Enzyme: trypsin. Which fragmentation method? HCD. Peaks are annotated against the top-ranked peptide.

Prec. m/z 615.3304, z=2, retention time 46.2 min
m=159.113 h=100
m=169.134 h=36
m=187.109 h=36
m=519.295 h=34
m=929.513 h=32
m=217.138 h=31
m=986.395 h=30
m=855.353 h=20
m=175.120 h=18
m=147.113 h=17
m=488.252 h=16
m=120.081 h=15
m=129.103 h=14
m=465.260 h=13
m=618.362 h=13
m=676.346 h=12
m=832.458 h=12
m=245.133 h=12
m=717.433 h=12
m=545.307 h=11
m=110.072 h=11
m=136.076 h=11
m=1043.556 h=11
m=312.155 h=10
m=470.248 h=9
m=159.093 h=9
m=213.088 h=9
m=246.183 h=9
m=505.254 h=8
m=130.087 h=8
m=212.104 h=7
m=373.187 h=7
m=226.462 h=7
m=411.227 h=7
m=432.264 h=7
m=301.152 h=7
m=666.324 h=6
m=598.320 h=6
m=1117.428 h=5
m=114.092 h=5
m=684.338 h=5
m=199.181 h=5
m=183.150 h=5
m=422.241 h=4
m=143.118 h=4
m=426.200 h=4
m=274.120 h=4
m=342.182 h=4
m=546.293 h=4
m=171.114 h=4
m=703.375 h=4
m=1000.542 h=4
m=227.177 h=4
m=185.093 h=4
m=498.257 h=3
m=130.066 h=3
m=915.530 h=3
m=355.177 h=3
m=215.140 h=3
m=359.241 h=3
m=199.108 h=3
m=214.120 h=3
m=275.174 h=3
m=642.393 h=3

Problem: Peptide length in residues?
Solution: It contains 11 residues.

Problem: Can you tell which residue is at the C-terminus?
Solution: Lysine (K)

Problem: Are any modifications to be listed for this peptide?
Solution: Negative.

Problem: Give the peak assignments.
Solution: 147.113: y(1) +K, 246.183: y(2) +V, 432.264: y(3) +W, 519.295: y(4) +S, 618.362: y(5) +V, 717.433: y(6) +V, 832.458: y(7) +D, 929.513: y(8) +P, 465.260: y(8)++, 1043.556: y(9) +N, 187.109: b(2) +SV, 301.152: b(3) +N, 129.103: y(1)-H2O, 130.087: y(1)-NH3, 159.113: a(2), 185.093: int(PD-CO), 212.104: int(NP), 213.088: int(PD), 214.120: int(VN), 274.120: int(SW), 312.155: int(PDV), 355.177: int(VSW-H2O), 373.187: int(VSW), 411.227: int(PDVV), 426.200: int(VNPD), 498.257: int(PDVVS), 684.338: int(PDVVSW), 159.093: imm(W)

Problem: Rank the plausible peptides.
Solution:
1. SVNPDVVSWVK - very high

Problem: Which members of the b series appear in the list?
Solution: b2 and b3.

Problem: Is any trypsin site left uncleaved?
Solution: There are none.

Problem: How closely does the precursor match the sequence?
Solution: With a calculated m/z of 615.3299, the error comes to +0.9 ppm.